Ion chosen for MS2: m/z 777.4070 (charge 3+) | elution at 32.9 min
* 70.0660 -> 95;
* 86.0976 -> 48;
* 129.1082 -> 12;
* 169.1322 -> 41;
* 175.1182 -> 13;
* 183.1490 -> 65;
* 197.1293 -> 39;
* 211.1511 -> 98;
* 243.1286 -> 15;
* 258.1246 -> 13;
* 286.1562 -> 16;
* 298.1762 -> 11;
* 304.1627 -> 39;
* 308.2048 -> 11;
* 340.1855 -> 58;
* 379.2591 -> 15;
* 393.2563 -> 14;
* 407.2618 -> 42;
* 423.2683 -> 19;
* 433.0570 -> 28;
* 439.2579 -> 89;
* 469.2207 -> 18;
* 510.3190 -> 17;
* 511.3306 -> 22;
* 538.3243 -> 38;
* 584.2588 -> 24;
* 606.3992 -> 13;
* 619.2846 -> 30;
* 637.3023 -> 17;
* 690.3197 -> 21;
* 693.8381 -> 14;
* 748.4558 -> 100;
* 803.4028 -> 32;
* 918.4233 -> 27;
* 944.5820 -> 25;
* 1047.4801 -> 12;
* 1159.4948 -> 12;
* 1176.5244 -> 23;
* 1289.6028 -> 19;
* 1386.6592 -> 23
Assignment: VPIEVPLPVPLEEDIAWEER (90%)
Mods: none | Monoisotopic mass: 2329.2206 Da | Bonds covered: 14 of 19 | Source protein: Protein app1-like (LOC113219250, A0A7M7MU02) | Protein's organism: Apis mellifera | Termini: one end was not made by the enzyme | Order taken from the database: V1-P2, I3-E4, P6-L7, P8-V9, W17-E18
Annotated peaks: 70.0660 imm(P); 86.0976 imm(L/I); 169.1322 a2; 175.1182 y1; 197.1293 b2; 258.1246 internal AW; 286.1562 y2-H2O; 304.1627 y2; 340.1855 internal PIE; 407.2618 internal VPLP; 439.2579 b4; 538.3243 b5; 584.2588 internal PLEED; 619.2846 y4; 690.3197 y5; 693.8381 y11++; 748.4558 b7; 803.4028 y6; 918.4233 y7; 944.5820 b9; 1047.4801 y8; 1159.4948 y9-NH3; 1176.5244 y9; 1289.6028 y10; 1386.6592 y11

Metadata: Derived from Apis mellifera. The sample: material: sperm; time: adult male, 2-3 weeks after emergence; method: MudPIT, strong cation exchange then C18, Agilent QTOF. Proteins were subjected to digestion with trypsin.